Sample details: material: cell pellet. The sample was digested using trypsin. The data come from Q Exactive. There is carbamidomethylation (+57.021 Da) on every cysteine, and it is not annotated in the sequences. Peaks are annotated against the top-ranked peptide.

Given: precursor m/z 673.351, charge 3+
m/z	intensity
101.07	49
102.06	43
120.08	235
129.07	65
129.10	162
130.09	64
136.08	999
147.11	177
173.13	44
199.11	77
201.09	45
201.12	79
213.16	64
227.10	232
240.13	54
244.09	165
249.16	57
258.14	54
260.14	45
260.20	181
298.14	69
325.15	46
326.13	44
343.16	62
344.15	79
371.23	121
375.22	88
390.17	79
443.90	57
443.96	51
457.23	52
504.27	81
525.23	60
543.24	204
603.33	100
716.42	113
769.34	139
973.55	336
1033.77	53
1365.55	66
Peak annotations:
- 147.11: y1 +K
- 260.20: y2 +I
- 375.22: y3 +D
- 504.27: y4 +E
- 603.33: y5 +V
- 716.42: y6 +I
- 973.55: y9 +GSL
- 244.09: b2 +QD
- 343.16: b3 +V
- 543.24: b5 +AE
- 769.34: b7 +PE
- 129.10: y1-H2O
- 130.09: y1-NH3
- 325.15: b3-H2O
- 326.13: b3-NH3
- 525.23: b5-H2O
- 101.07: a1
- 173.13: int. SL-CO
- 199.11: int. EP-CO
- 201.09: int. AE
- 201.12: int. SL
- 213.16: int. IV
- 227.10: int. EP
- 240.13: int. IGS-H2O
- 258.14: int. IGS
- 298.14: int. AEP
- 371.23: int. IGSL
- 390.17: int. PEY
- 457.23: int. IVED
- 102.06: imm(E)
- 136.08: imm(Y)
Ranking:
* QDVAEPEYIGSLIVEDIK | 99%
Cleavages seen: 11 of 17 | Measured neutral mass: 2017.031 Da | Order not shown by the fragments: Q1-D2, A4-E5, P6-E7, Y8-I9, G10-L12